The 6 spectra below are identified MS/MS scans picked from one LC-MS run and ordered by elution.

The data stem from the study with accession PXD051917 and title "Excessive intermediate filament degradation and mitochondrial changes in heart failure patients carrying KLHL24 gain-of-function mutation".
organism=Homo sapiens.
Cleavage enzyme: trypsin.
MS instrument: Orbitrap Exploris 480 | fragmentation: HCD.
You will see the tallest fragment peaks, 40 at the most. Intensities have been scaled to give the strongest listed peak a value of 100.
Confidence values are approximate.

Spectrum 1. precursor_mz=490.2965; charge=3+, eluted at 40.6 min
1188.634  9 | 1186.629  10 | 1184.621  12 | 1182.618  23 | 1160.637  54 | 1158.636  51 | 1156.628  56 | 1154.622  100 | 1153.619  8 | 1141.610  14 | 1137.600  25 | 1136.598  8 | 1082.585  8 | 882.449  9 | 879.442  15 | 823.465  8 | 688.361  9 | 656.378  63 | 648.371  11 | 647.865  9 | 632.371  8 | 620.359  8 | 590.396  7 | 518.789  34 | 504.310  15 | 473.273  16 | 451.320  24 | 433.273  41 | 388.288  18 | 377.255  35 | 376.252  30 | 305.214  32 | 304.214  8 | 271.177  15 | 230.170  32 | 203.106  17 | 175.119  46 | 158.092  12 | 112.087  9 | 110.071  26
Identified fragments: 112.087 [imm R-NH3], 304.214 [y2^2+], 305.214 [cleaved tag], 433.273 [b1], 451.320 [y1], 504.310 [b2], 590.396 [y2-NH3], 632.371 [b3]
Match: [+304.2071]-QAQTERK[+304.2071]
Conf.: 90%
Could also be: nothing close
Monoisotopic mass: 1467.8655 Da | Error: +1.5 ppm | Intensity explained: 15% | Cleavages seen: 5 of 6 | Protein's organism: Homo sapiens

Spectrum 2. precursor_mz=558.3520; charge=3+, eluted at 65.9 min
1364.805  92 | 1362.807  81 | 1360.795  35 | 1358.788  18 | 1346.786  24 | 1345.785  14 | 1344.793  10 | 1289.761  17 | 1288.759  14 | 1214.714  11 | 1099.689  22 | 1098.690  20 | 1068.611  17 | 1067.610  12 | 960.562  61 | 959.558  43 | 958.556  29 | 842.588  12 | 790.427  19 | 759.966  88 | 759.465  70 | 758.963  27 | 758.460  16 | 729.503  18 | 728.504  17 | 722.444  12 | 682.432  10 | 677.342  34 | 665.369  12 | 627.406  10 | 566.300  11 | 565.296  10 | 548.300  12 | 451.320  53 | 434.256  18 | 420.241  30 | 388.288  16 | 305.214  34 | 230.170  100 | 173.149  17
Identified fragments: 305.214 [cleaved tag], 420.241 [b1], 451.320 [y1], 548.300 [b3], 627.406 [y6^2+], 677.342 [b4], 790.427 [b5]
Match: [+304.2071]-DGAEIK[+304.2071]K[+304.2071]
Conf.: 90%
Could also be: nothing close
Monoisotopic mass: 1672.0341 Da | Error: +0.0 ppm | Intensity explained: 16% | Cleavages seen: 5 of 6 | Protein's organism: Homo sapiens

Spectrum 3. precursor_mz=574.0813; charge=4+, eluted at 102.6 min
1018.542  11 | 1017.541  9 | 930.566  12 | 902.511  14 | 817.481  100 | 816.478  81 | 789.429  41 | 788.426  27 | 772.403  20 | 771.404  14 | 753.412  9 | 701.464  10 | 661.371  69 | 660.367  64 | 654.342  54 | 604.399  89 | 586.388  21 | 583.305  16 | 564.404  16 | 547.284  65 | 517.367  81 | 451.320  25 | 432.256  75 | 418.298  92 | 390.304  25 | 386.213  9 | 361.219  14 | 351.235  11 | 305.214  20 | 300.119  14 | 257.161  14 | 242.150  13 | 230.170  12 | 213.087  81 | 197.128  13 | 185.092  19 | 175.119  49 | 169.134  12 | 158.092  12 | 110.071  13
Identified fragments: 110.071 [imm H], 305.214 [cleaved tag], 351.235 [y3^2+], 451.320 [y1], 564.404 [y2], 583.305 [b2], 654.342 [b3], 701.464 [y3], 753.412 [b4]
Match: [+304.2071]-DYAVSTVPVADGLHLK[+304.2071]
Conf.: 90%
Could also be: nothing close
Monoisotopic mass: 2292.2975 Da | Error: -0.6 ppm | Intensity explained: 13% | Cleavages seen: 6 of 15 | Protein's organism: Homo sapiens
Apparently also in the isolation window: [+304.2071]-LVSPDLQLDASVR [z=3] - 175.119 [y1], 361.219 [y3], 432.256 [y4], 517.367 [b2], 547.284 [y5], 604.399 [b3], 660.367 [y6], 788.426 [y7], 816.478 [b5]

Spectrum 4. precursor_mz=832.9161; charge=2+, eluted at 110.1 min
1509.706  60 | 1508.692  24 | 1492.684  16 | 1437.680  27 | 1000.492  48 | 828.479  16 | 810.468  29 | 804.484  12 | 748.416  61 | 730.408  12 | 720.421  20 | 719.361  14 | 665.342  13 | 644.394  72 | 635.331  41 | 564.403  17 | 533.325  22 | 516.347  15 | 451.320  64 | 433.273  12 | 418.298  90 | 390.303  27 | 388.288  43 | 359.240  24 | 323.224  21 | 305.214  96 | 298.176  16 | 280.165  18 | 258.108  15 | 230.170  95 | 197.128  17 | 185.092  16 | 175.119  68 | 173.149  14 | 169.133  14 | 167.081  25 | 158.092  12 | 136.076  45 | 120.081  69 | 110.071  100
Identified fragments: 120.081 [imm F], 158.092 [y1-NH3], 175.119 [y1], 305.214 [cleaved tag], 359.240 [y3], 665.342 [b4], 1000.492 [y8]
Match: [+304.2071]-TGSDFSMFEALR
Conf.: 90%
Could also be: nothing close
Monoisotopic mass: 1663.8200 Da | Error: -1.4 ppm | Intensity explained: 23% | Cleavages seen: 3 of 11 | Protein's organism: Homo sapiens

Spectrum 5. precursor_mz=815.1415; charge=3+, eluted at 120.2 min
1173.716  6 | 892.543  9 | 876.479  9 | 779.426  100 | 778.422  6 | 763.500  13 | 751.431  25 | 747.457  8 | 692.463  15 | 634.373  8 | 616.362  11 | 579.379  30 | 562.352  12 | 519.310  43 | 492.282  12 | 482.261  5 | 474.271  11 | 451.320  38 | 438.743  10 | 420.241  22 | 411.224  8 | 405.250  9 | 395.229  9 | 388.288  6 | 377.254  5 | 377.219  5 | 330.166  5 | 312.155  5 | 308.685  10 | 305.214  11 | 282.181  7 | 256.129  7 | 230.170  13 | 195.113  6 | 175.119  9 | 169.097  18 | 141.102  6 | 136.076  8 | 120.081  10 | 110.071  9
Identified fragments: 136.076 [imm Y], 141.102 [int PA-CO], 169.097 [int PA], 195.113 [int PP], 256.129 [int SPA], 282.181 [int PAI], 305.214 [cleaved tag], 395.229 [int PPLS], 405.250 [int PPPL], 411.224 [int PAIE], 420.241 [b1], 451.320 [y1], 482.261 [int PAIEA], 492.282 [int PPPLS], 519.310 [b2], 562.352 [y2-NH3], 579.379 [y2], 616.362 [b3], 692.463 [y3], 751.431 [a4], 763.500 [y4], 779.426 [b4], 876.479 [b5], 892.543 [y5], 1173.716 [y8]
Match: [+304.2071]-DVPYPPPLSPAIEAIQK[+304.2071]
Conf.: 99%
Could also be: nothing close
Monoisotopic mass: 2442.4019 Da | Error: +0.3 ppm | Intensity explained: 79% | Cleavages seen: 11 of 16 | Protein's organism: Homo sapiens

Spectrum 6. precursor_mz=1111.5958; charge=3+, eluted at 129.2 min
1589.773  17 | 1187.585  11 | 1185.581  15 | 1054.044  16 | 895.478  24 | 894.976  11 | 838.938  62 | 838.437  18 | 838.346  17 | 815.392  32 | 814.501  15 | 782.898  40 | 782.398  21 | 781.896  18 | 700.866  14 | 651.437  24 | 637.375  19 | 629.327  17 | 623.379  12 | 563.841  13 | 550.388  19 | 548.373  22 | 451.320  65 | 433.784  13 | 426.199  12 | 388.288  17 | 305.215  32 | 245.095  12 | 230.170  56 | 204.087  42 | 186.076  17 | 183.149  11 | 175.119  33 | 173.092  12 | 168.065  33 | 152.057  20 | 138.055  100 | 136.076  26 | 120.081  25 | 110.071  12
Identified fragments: 120.081 [imm F], 136.076 [imm Y], 175.119 [y1], 305.215 [cleaved tag], 433.784 [b2^2+], 563.841 [b4^2+], 629.327 [y5], 637.375 [b5^2+], 1185.581 [y19^2+]
Match: [+304.2071]-EK[+304.2071]PYFPIPEEYTFIQNVPLEDR
Conf.: 90%
Could also be: nothing close
Monoisotopic mass: 3331.7626 Da | Error: +0.9 ppm | Intensity explained: 19% | Cleavages seen: 6 of 21 | Protein's organism: Homo sapiens